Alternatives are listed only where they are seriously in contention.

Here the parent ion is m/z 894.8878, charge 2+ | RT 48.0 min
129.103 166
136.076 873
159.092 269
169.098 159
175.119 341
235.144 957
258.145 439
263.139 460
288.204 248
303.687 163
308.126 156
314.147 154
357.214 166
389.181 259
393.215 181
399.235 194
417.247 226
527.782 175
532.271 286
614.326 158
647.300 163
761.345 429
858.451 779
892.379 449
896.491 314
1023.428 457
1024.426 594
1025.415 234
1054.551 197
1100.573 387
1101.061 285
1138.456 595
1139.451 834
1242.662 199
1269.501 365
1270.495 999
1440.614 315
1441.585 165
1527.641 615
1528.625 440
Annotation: 175.119 y1 +R, 288.204 y2 +L, 417.247 y3 +E, 532.271 y4 +D, 647.300 y5 +D, 761.345 y6 +N, 892.379 y7 +M, 1023.428 y8 +M, 1138.456 y9 +D, 1269.501 y10 +M, 263.139 b2 +VY, 399.235 y3-H2O, 389.181 b4-H2O, 235.144 a2, 258.145 SGL internal, 308.126 YSG internal, 136.076 imm Y, 1139.451 y9 13C
Proposed peptide: VYSGLMDMMNDDELR
Confidence: 99%
Runners-up: nothing close
Modifications: none
Formula: C73H117N19O27S3
Precursor error: +4.6 ppm
Explained intensity: 52%
Backbone bonds with an ion: 11 of 14
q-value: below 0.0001

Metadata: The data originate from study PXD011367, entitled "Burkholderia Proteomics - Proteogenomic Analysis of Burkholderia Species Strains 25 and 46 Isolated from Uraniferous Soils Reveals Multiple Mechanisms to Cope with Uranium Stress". The sample comes from Burkholderia sp. H5.7(2011). Sample conditions: strain: SRS-46; genome: SAMN08567954; material: cells; treatment: untreated (no uranium); dose: 0 µM uranium; time: 1 day; medium: 4 M medium with 0.04% yeast extract. The peptides result from digestion with trypsin. Instrument | Q Exactive.